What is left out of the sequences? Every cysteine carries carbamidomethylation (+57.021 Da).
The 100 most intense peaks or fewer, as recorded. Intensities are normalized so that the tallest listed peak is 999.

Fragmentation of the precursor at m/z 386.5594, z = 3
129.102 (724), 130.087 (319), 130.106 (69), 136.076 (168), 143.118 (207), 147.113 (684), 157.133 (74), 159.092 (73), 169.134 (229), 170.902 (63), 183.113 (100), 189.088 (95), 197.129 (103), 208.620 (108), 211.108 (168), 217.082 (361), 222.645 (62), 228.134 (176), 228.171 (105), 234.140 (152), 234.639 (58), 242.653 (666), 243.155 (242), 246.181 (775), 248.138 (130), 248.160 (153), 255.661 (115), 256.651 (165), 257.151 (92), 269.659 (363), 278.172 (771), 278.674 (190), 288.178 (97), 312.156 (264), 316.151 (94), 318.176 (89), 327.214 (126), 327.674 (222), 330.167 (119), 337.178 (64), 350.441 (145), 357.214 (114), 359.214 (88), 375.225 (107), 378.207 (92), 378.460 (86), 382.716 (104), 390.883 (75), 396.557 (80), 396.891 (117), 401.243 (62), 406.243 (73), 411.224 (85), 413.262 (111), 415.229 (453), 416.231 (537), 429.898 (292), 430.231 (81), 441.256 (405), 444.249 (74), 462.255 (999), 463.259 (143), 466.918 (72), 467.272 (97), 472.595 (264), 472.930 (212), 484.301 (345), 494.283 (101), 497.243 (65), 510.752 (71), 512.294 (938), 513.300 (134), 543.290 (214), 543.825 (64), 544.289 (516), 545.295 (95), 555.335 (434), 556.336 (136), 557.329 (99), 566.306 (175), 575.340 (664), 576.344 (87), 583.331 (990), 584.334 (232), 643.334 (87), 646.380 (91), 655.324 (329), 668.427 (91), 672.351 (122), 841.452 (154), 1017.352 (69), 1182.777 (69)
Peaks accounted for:
129.102 → y1-H2O
130.087 → y1-NH3
130.106 → y1-H2O isotope
143.118 → a2
147.113 → y1
189.088 → internal SE-CO
217.082 → internal SE
228.171 → y2-H2O
246.181 → y2
248.138 → b5-NH3 2+
256.651 → b5 2+
257.151 → b5 2+ isotope
288.178 → y5 2+
312.156 → internal ISE-H2O
316.151 → internal SEV
327.214 → b3
330.167 → internal ISE
357.214 → y3-H2O
359.214 → y7 2+
375.225 → y3
413.262 → a4
416.231 → y8 2+
441.256 → b4
444.249 → y4-H2O
462.255 → y4
463.259 → y4 isotope
484.301 → a5
494.283 → y9 2+
512.294 → b5
513.300 → b5 isotope
543.825 → y10 2+
555.335 → a6
556.336 → a6 isotope
557.329 → y5-H2O
566.306 → b6-NH3
575.340 → y5
576.344 → y5 isotope
583.331 → b6
584.334 → b6 isotope
646.380 → y6
Best hit: AVRNAAISEVK, probability 0.99
Modifications: none; Elemental formula: C49H88N16O16; Intensity explained: 57%; Bond coverage: 10 of 10; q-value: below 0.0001

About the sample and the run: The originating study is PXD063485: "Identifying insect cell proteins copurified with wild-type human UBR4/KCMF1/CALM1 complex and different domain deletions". The sample was sourced from Trichoplusia ni. Proteolysis was carried out with trypsin. The instrument in this experiment was Orbitrap Exploris 480; ions were fragmented by HCD.